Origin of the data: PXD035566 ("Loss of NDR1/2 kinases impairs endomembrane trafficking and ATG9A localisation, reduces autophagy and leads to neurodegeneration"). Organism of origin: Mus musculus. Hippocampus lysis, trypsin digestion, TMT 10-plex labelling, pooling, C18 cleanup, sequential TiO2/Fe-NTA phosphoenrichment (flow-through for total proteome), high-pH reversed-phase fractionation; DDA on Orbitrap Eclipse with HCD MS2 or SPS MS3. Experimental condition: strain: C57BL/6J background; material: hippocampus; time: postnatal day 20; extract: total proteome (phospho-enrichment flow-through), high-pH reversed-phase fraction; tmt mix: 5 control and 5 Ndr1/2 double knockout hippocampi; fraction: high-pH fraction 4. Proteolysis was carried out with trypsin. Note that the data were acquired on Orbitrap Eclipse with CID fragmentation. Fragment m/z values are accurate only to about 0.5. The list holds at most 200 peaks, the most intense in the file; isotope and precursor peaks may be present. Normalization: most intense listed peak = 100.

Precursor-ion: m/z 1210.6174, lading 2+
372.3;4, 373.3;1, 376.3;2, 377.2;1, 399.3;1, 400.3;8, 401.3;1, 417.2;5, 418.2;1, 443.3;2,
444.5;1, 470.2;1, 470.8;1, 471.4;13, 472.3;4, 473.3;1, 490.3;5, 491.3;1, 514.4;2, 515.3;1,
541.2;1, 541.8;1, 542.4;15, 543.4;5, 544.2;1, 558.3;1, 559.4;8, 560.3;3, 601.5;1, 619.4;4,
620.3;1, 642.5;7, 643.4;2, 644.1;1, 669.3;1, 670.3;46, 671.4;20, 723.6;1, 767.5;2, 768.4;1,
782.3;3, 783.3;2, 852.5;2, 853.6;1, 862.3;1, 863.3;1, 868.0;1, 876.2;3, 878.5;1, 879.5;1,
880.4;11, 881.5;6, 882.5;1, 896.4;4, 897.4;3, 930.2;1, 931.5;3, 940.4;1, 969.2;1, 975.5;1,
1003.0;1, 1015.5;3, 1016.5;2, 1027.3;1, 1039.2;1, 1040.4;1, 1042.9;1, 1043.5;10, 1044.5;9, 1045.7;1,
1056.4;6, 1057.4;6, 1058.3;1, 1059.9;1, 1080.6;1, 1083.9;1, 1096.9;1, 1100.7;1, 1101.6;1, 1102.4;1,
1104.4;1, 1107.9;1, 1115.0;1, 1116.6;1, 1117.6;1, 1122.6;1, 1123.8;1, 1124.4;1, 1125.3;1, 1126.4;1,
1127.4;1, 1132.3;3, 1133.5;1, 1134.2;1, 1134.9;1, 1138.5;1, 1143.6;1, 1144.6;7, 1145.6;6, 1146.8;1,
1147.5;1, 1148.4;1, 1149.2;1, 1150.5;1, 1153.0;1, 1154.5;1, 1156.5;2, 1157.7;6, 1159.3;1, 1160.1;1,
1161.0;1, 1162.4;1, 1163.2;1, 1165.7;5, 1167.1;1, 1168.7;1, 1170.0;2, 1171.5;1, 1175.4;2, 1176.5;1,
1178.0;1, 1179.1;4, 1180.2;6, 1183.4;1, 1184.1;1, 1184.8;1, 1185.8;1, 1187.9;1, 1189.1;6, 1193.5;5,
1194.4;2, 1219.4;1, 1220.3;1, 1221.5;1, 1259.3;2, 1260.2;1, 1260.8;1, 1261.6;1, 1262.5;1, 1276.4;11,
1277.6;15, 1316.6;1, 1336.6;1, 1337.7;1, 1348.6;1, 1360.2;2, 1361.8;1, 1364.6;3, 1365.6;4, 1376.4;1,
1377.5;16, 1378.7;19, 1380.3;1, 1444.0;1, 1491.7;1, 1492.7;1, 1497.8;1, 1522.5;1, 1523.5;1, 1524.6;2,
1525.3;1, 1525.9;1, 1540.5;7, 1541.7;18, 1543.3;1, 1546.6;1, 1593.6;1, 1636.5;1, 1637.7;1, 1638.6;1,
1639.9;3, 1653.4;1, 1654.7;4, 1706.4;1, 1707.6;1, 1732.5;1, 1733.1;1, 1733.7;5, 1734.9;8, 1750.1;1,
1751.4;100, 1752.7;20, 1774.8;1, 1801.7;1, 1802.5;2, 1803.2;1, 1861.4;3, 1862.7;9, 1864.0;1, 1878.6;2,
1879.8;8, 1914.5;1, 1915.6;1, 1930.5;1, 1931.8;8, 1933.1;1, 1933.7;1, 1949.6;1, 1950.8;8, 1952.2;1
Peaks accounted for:
670.3	b5
671.4	b5 13C
1377.5	y9
542.4	b4
471.4	b3
1276.4	y8
880.4	b7
1043.5	b8
1931.8	y14-18
400.3	b2
642.5	a5
1144.6	b9
1540.5	y10
1145.6	b9 13C
1056.4	y6
881.5	b7 13C
490.3	y2
543.4	b4 13C
1733.7	y12-17
372.3	a2
896.4	y5
619.4	y3
782.3	y4
1015.5	a8
897.4	y5 13C
1364.6	b11
852.5	a7
514.4	a4
376.3	y1
783.3	y4 13C
401.3	b2 13C
620.3	y3 13C
491.3	y2 13C
377.2	y1 13C
Candidate: (tmt)-GIAAQPLYTGYC(cam)NYENK(tmt) (firm, 99%)
Mods: a TMT 6/10/11-plex tag on the N-terminus, carbamidomethylation on C12 and a TMT 6/10/11-plex tag on K17
Elemental formula: C103[13C]8H168N24[15N]2O32S
Calculated monoisotopic mass: 2419.2248 Da
Mass error: -1.9 ppm
Bond coverage: 13 of 16
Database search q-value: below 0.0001
From protein: Beta-hexosaminidase subunit beta (Hexb, P20060)
Position in protein: 519-535
Species: Mus musculus
Measured neutral mass: 2419.220 Da